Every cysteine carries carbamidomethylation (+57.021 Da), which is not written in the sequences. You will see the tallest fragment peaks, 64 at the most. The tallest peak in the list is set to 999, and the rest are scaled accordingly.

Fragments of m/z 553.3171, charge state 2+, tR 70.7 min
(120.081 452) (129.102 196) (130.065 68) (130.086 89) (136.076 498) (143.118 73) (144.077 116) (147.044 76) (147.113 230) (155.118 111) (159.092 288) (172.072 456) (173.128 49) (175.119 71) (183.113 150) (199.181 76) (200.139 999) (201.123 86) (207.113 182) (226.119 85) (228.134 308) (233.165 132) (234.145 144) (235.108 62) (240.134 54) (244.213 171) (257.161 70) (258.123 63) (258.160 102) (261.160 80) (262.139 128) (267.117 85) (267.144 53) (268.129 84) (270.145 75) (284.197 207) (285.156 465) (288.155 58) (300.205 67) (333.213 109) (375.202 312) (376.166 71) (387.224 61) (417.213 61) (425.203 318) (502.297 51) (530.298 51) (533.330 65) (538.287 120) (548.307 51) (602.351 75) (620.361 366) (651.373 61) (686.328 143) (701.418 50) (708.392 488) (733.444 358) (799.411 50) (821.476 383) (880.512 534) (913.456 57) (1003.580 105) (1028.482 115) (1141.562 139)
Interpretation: NGLIGLIYDK, firm, 99%
PTMs: none | Calculated monoisotopic mass: 1104.6179 Da | Bond coverage: 8 of 9 | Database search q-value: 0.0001 | Order taken from the database: N1-G2
Explained peaks:
(120.081 452)(n/a) (129.102 196)(y1-H2O) (130.065 68)(n/a) (130.086 89)(y1-NH3) (136.076 498)(imm Y) (143.118 73)(n/a) (144.077 116)(a2) (147.044 76)(n/a) (147.113 230)(y1) (155.118 111)(n/a) (159.092 288)(n/a) (172.072 456)(b2) (173.128 49)(n/a) (175.119 71)(n/a) (183.113 150)(n/a) (199.181 76)(n/a) (200.139 999)(n/a) (201.123 86)(n/a) (207.113 182)(n/a) (226.119 85)(n/a) (228.134 308)(n/a) (233.165 132)(n/a) (234.145 144)(n/a) (235.108 62)(n/a) (240.134 54)(n/a) (244.213 171)(n/a) (257.161 70)(a3) (258.123 63)(n/a) (258.160 102)(n/a) (261.160 80)(n/a) (262.139 128)(y2) (267.117 85)(n/a) (267.144 53)(b3-H2O) (268.129 84)(b3-NH3) (270.145 75)(n/a) (284.197 207)(internal GLI) (285.156 465)(b3) (288.155 58)(n/a) (300.205 67)(n/a) (333.213 109)(n/a) (375.202 312)(n/a) (376.166 71)(n/a) (387.224 61)(n/a) (417.213 61)(n/a) (425.203 318)(y3) (502.297 51)(n/a) (530.298 51)(n/a) (533.330 65)(n/a) (538.287 120)(y4) (548.307 51)(n/a) (602.351 75)(n/a) (620.361 366)(n/a) (651.373 61)(y5) (686.328 143)(n/a) (701.418 50)(n/a) (708.392 488)(y6) (733.444 358)(n/a) (799.411 50)(n/a) (821.476 383)(y7) (880.512 534)(n/a) (913.456 57)(n/a) (1003.580 105)(n/a) (1028.482 115)(n/a) (1141.562 139)(n/a)

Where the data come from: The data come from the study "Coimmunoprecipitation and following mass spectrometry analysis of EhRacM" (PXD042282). Sample from Entamoeba histolytica HM-1:IMSS. Sample details: strain: HM-1:IMSS; material: trophozoites; genotype: empty vector (pEhEx-HA mock); treatment: DSP crosslinking; medium: BIS medium; extract: anti-HA co-immunoprecipitation eluate. Digested with trypsin. Instrument for these spectra: Orbitrap Fusion Lumos.